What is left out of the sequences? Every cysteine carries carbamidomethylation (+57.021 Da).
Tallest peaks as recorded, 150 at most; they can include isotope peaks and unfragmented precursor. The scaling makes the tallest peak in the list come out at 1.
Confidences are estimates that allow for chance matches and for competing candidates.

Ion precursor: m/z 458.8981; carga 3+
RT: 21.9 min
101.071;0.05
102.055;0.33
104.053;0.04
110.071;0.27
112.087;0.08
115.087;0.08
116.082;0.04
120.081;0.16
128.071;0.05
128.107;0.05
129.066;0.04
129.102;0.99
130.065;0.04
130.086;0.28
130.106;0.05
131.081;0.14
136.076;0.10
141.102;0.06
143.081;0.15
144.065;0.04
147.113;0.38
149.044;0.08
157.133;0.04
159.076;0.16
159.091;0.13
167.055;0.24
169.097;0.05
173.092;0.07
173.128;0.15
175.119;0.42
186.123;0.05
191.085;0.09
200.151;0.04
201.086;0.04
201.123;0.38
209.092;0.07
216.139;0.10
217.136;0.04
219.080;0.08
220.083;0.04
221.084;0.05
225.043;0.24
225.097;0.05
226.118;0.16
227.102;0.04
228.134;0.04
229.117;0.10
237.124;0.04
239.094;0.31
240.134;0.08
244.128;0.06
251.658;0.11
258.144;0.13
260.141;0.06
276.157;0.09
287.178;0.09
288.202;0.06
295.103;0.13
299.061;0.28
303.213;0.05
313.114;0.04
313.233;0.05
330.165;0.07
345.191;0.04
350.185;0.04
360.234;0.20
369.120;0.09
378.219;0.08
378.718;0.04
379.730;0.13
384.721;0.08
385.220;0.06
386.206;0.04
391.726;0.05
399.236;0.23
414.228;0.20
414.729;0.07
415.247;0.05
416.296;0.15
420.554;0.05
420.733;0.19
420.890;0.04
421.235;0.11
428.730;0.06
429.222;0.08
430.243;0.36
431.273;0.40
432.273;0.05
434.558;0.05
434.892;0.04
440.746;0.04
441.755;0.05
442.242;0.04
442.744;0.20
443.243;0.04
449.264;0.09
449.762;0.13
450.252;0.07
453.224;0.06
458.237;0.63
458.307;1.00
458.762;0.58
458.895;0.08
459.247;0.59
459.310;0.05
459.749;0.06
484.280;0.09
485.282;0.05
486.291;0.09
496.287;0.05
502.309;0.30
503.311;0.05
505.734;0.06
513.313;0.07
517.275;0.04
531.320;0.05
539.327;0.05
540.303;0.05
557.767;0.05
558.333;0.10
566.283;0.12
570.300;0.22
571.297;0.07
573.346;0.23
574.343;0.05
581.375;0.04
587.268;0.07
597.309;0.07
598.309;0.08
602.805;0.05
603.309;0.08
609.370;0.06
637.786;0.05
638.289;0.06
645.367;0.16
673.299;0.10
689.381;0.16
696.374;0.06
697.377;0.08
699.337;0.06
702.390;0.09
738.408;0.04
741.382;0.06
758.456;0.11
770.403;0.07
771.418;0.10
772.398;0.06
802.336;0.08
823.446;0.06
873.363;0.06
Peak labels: y1 = 175.119; y2 = 303.213; y3 = 360.234; y4 = 431.273; y4^2 = 216.139; y5 = 502.309; y5^2 = 251.658; y6 = 573.346; y6^2 = 287.178; y7 = 702.390; y10^2 = 566.283; y11^3 = 420.554; b2 = 244.128; b5 = 673.299; b6 = 802.336; b7 = 873.363; y10-NH3^2 = 557.767; b2-H2O = 226.118; b2-NH3 = 227.102; parent-NH3^3 = 453.224; parent^3 = 458.895; internal KWN = 429.222; immonium E = 102.055; immonium R-NH3 = 112.087; immonium W = 159.091; y11^3 iso1 = 420.890; y4 iso1 = 432.273; y5 iso1 = 503.311
Best match: DKWNEEAAAGKR, near certain, 99%
Mods: none | Precursor mass error: +2.7 ppm | Share of listed intensity explained: 20% | Bond coverage: 9 of 11

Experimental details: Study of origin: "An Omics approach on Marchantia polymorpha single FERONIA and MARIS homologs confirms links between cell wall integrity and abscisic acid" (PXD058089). Biological source: Marchantia polymorpha. The proteins underwent trypsin digestion. Acquired on Q Exactive Plus with HCD.